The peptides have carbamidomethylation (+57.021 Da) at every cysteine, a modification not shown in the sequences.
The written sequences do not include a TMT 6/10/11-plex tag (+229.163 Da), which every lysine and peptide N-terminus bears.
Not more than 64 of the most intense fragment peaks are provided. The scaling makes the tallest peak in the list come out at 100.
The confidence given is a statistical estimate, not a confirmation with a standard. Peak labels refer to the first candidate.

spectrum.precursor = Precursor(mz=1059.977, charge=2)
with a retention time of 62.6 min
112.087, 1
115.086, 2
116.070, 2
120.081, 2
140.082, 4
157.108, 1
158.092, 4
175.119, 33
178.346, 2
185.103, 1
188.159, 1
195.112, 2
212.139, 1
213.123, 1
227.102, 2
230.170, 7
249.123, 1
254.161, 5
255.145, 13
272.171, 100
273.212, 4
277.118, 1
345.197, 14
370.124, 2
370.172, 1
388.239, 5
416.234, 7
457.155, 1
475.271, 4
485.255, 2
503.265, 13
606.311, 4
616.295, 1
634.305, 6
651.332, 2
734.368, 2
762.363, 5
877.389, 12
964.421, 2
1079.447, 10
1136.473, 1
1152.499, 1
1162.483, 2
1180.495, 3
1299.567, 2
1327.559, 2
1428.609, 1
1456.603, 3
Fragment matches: {"175.12": "y1 +R", "272.17": "y2 +P", "345.20": "b1 +D", "416.23": "b2 +A", "503.27": "b3 +S", "634.31": "b4 +M", "762.36": "b5 +Q", "877.39": "b6 +D", "964.42": "b7 +S", "1079.45": "b8 +D", "1180.50": "b9 +T", "1327.56": "b10 +F", "1456.60": "b11 +E", "157.11": "y1-H2O", "158.09": "y1-NH3", "254.16": "y2-H2O", "255.15": "y2-NH3", "370.17": "y3-NH3", "485.26": "b3-H2O", "616.30": "b4-H2O", "1162.48": "b9-H2O", "388.24": "a2", "475.27": "a3", "606.31": "a4", "734.37": "a5", "1152.50": "a9", "1299.57": "a10", "1428.61": "a11", "249.12": "int. TF", "277.12": "int. FE", "112.09": "Imm-R-NH3", "120.08": "Imm-F", "230.17": "whole tag"}
Best hit: DASMQDSDTFEIYDPR (near certain)
Molecular formula: C87[13C]4H136N21[15N]O34S
Calculated monoisotopic mass: 2117.9415 Da
Share of listed intensity explained: 90%
Measured neutral mass: 2117.939 Da

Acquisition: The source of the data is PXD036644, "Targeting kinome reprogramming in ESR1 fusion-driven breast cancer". Organisms in this study: Homo sapiens and Mus musculus. Experimental condition: material: patient-derived xenograft tumor; clinical group: ER-positive breast cancer; fraction: 05. Cleaved with trypsin. Tandem mass spectra were obtained on LTQ Orbitrap by means of HCD fragmentation.